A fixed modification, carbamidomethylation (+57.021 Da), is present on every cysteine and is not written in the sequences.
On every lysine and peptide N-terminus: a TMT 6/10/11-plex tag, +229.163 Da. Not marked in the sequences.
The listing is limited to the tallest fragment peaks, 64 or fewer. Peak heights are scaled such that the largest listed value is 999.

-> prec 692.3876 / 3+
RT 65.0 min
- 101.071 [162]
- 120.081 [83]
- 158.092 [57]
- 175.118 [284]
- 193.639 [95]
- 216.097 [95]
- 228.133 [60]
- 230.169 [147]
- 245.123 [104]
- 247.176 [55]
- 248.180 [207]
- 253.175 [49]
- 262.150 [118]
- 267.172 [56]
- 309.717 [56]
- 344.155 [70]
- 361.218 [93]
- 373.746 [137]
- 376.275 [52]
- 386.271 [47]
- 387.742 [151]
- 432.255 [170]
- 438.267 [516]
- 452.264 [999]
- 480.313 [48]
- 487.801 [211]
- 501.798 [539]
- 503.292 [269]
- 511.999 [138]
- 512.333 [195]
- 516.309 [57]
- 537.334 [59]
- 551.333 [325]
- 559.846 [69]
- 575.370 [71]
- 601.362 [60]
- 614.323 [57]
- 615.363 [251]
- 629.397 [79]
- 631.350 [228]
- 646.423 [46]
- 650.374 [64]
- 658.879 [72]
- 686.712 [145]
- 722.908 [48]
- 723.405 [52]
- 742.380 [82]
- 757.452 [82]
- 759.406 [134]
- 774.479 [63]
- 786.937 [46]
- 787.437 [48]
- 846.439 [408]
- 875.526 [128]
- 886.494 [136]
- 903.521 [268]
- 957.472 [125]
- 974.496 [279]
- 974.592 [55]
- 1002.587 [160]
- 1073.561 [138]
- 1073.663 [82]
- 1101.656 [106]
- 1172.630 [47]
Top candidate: RFIQEVVQSQQAAVSR [0.99]
Bond coverage: 15 of 15
Species: Mus musculus
Neutral mass: 2074.141 Da
Order not fixed by the main ion series: none
Fragment annotation:
ion	m/z
y1	175.118
y2	262.150
y3	361.218
y4	432.255
y5	503.292
y6	631.350
y7	759.406
y8	846.439
y9	974.496
y10	1073.561
y11	1172.630
b1	386.271
b1^2	193.639
b2^2	267.172
b3	646.423
b4	774.479
b4^2	387.742
b5	903.521
b5^2	452.264
b6	1002.587
b6^2	501.798
b7	1101.656
b7^2	551.333
b8^2	615.363
b9^2	658.879
b10^2	722.908
b11^2	786.937
y1-NH3	158.092
y2-NH3	245.123
y6-NH3	614.323
y7-NH3	742.380
y9-NH3	957.472
b2-NH3	516.309
b3-NH3	629.397
b4-NH3	757.452
b5-NH3	886.494
a5	875.526
a6	974.592
a7	1073.663
precursor-NH3^3	686.712
int. QS	216.097
int. VQ	228.133
int. QSQ	344.155
Q immonium	101.071
F immonium	120.081
whole tag	230.169
b10^2 13C	723.405
b11^2 13C	787.437

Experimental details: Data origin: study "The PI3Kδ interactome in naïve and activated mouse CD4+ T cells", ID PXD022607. Species sampled: Mus musculus. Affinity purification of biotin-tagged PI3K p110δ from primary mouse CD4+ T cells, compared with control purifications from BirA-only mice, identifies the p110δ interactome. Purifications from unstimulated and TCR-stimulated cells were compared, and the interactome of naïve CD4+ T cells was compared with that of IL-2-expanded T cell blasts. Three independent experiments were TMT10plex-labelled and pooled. Sample details: material: CD4+ T cell blasts; extract: streptavidin affinity purification; mixed: p110δ-AviTag vs control pull-down, unstimulated vs TCR-stimulated. Cleaved with trypsin. Acquisition: HCD on Q Exactive Plus.